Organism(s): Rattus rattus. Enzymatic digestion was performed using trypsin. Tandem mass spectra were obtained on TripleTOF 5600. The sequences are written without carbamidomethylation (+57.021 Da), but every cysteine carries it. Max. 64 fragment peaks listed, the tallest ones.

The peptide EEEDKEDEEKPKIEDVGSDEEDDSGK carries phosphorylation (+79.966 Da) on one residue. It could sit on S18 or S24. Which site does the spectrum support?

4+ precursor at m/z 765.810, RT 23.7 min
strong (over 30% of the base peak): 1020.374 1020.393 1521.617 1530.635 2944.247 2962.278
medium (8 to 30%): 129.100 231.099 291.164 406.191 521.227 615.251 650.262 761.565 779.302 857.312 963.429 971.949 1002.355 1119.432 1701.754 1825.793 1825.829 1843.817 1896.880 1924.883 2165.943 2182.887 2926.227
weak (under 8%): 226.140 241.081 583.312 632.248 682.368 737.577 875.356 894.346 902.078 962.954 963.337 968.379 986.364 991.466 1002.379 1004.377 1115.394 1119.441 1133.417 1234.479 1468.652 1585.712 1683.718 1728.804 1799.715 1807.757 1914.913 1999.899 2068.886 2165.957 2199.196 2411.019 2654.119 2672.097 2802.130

The site is S18, and the peptide is written EEEDKEDEEKPKIEDVGS(ph)DEEDDSGK. y3 at 291.164, y6 at 650.262 and y7 at 779.302 can be explained by S18 but not by S24.

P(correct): 0.99
Ion assignments: 1020.37 [y10-H3PO4]; 650.26 [y6]; 761.57 [precursor-NH3⁴⁺]; 291.16 [y3]; 779.30 [y7]; 1843.82 [b15]; 1825.79 [b15-H2O]; 521.23 [y5]; 1701.75 [y16-H3PO4]; 963.43 [b16-NH3²⁺]; 406.19 [y4]; 857.31 [b7-H2O]; 1924.88 [b16-H2O]; 231.10 [a2]; 971.95 [b16²⁺]; 1004.38 [b8]; 962.95 [b16-H2O²⁺]; 894.35 [y8]; 1115.39 [b9-H2O]; 1468.65 [b12-H2O]; 1119.44 [y11-H3PO4]; 986.36 [b8-H2O]; 583.31 [PKIED internal]; 1999.90 [b17]; 2802.13 [y24]; 1133.42 [b9]; 1799.72 [y16]; 2672.10 [b23-H3PO4]; 1234.48 [y12-H3PO4]; 2068.89 [b18-H3PO4]; 991.47 [b17-H2O²⁺]; 241.08 [b2-H2O]; 632.25 [y6-H2O]; 963.34 [y9-H3PO4]; 1728.80 [b14]